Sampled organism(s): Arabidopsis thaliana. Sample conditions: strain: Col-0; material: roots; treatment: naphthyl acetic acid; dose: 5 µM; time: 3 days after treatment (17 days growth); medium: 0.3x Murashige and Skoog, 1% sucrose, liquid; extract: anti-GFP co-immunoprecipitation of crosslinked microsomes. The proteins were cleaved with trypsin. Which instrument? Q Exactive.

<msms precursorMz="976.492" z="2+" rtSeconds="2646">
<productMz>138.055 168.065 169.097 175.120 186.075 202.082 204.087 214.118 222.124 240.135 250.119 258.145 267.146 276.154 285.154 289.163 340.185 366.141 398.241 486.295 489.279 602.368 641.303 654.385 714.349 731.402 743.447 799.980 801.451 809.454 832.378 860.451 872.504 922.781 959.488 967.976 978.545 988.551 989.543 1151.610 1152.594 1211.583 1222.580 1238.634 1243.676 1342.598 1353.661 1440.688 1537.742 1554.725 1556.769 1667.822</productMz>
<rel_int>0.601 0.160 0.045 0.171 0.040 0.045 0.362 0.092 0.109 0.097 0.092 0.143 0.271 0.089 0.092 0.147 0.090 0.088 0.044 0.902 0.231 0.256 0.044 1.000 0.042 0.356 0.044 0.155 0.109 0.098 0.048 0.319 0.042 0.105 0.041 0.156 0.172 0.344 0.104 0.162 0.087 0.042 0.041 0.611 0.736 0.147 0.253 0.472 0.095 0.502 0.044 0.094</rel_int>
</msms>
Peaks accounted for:
175.120,y1 +R
289.163,y2 +N
489.279,y4 +TV
602.368,y5 +L
731.402,y6 +E
860.451,y7 +E
988.551,y8 +K
1151.610,y9 +Y
1238.634,y10 +S
1353.661,y11 +D
1440.688,y12 +S
1554.725,y13 +N
1667.822,y14 +L
285.154,b2 +[Formyl]-KQ
398.241,b3 +L
714.349,b6 +NSD
1537.742,y13-NH3
267.146,b2-H2O
967.976,parent-NH3^2+
202.082,internal-NS
214.118,internal-VN
240.135,internal-KE-H2O
258.145,internal-KE
Candidates, best first:
  [Formyl]-KQLNSDSYKEELTVNR 85%
  anything else 15%
Elemental formula: C82H134N24O31
Bond coverage: 13 of 15
Observed mass: 1950.969 Da